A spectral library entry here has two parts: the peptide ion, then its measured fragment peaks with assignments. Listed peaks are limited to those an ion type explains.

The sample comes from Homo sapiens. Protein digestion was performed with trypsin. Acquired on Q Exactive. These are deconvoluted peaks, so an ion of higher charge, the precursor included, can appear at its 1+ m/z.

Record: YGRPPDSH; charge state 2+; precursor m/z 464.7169
156.076 55 y1
221.091 3 b2
225.098 20 y2-H2O
243.108 45 y2
310.140 4 int PPD
377.193 31 b3
455.707 7 parent-H2O^2
456.212 7 parent-H2O^2+i
552.241 17 y5
686.326 100 b6
755.345 7 b7-H2O
765.363 15 y7
773.354 38 b7
How sure: high

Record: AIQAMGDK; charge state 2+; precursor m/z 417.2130
147.112 15 y1
157.133 100 a2
172.107 2 int QA-CO
175.088 2 int AM-CO
185.128 20 b2
200.102 3 int QA
203.084 2 int AM
242.151 2 int IQ
262.138 7 y2
304.095 7 int MGD
313.185 7 b3
319.160 39 y3
331.141 2 int QAM
375.130 2 int AMGD
381.692 2 y7^2
450.200 38 y4
521.238 55 y5
631.284 49 y6-H2O
632.269 84 y6-NH3
649.295 82 y6
How sure: high

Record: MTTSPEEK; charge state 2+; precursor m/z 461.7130
147.112 9 y1
205.100 32 a2
215.084 5 b2-H2O
233.096 21 b2
258.144 15 y2-H2O
276.155 18 y2
356.144 17 int PEE
443.175 4 int SPEE
502.250 87 y4
589.282 39 y5
690.329 100 y6
791.377 87 y7
How sure: high

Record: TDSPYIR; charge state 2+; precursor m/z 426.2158
158.092 1 y1-NH3
175.118 17 y1
189.086 21 a2
199.070 2 b2-H2O
217.081 43 b2
233.127 2 int PY-CO
261.123 4 int PY
271.174 3 y2-NH3
288.201 9 y2
304.114 2 b3
309.173 8 y5-H2O^2
318.176 3 y5^2
348.151 2 int SPY
451.263 23 y3
531.291 3 y4-NH3
548.316 100 y4
617.335 4 y5-H2O
635.348 90 y5
732.365 3 y6-H2O
750.372 17 y6
How sure: high